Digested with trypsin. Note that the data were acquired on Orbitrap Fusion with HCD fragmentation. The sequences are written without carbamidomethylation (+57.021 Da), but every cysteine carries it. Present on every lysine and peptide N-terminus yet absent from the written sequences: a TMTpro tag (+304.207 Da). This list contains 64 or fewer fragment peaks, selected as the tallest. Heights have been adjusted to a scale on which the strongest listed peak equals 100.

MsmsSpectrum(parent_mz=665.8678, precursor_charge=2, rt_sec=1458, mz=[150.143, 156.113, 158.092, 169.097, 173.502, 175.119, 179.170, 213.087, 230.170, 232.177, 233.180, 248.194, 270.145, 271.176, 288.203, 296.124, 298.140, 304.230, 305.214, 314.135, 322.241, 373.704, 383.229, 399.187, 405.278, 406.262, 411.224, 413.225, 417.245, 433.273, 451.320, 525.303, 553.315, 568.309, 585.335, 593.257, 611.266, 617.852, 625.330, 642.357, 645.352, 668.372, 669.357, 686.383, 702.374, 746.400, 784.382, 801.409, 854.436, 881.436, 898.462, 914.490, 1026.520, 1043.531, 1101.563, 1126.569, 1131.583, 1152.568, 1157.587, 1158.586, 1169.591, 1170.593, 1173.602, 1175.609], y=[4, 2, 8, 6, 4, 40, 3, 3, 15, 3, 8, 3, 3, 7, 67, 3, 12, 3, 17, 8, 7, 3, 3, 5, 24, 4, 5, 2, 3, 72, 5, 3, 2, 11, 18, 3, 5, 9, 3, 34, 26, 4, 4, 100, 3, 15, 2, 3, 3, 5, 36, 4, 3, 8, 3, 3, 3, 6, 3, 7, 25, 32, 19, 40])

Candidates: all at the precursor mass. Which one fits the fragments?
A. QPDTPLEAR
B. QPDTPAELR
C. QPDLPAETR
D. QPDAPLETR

B, peptide QPDTPAELR.

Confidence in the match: very high, 99%
Assignments: y(1)-NH3 158.092 | internal-PA 169.097 | y(1) 175.119 | internal-PD 213.087 | internal-TPA 270.145 | y(2)-NH3 271.176 | y(2) 288.203 | internal-PDT-H2O 296.124 | internal-PAE 298.140 | intact tag 305.214 | internal-PDT 314.135 | internal-TPAE 399.187 | a(1) 405.278 | internal-PAEL 411.224 | y(3) 417.245 | b(1) 433.273 | y(5)-NH3 568.309 | y(5) 585.335 | internal-PDTPAE 611.266 | b(3) 645.352 | y(6)-H2O 668.372 | y(6)-NH3 669.357 | y(6) 686.383 | b(4) 746.400 | y(7)-NH3 784.382 | y(7) 801.409 | y(8)-NH3 881.436 | y(8) 898.462 | b(6) 914.490 | b(7) 1043.531